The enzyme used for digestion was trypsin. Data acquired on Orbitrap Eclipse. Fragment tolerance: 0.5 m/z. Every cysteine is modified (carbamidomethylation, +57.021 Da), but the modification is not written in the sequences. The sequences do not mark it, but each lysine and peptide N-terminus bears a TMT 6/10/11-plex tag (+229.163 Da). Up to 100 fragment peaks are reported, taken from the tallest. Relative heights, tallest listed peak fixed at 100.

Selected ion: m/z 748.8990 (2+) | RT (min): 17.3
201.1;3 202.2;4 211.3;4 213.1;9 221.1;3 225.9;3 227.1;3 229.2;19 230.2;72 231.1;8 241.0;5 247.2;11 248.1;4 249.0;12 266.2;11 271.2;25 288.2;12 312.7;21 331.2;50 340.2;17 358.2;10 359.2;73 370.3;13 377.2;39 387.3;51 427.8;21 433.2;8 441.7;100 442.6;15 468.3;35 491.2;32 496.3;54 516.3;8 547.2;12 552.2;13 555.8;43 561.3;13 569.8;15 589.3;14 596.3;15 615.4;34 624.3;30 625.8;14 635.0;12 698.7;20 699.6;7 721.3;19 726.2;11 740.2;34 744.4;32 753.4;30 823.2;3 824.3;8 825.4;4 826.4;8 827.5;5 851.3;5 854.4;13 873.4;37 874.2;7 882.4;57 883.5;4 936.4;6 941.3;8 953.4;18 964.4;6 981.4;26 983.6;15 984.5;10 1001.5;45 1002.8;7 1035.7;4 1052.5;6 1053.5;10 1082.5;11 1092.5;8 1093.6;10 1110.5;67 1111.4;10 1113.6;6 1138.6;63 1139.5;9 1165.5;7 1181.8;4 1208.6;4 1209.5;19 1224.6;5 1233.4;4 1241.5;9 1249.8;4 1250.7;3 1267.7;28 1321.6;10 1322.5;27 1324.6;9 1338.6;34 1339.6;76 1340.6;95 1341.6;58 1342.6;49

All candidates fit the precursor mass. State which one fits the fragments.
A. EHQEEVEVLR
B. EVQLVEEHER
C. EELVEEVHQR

EHQEEVEVLR, candidate A.

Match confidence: 0.99
Ions assigned: y2 at 288.2; y3 at 387.3; y4 at 516.3; y5 at 615.4; y6 at 744.4; y7 at 873.4; y8 at 1001.5; y9 at 1138.6; y9 2+ at 569.8; b1 at 359.2; b2 at 496.3; b3 at 624.3; b4 at 753.4; b5 at 882.4; b5 2+ at 441.7; b6 at 981.4; b6 2+ at 491.2; b7 at 1110.5; b7 2+ at 555.8; b8 at 1209.5; y2-NH3 at 271.2; y3-NH3 at 370.3; y8-H2O at 983.6; b6-NH3 at 964.4; b7-H2O at 1092.5; b7-NH3 at 1093.6; a1 at 331.2; a2 at 468.3; a3 at 596.3; a5 at 854.4; a7 at 1082.5; precursor-H2O 2+ at 740.2; b5 13C at 883.5; b7 13C at 1111.4; y9 13C at 1139.5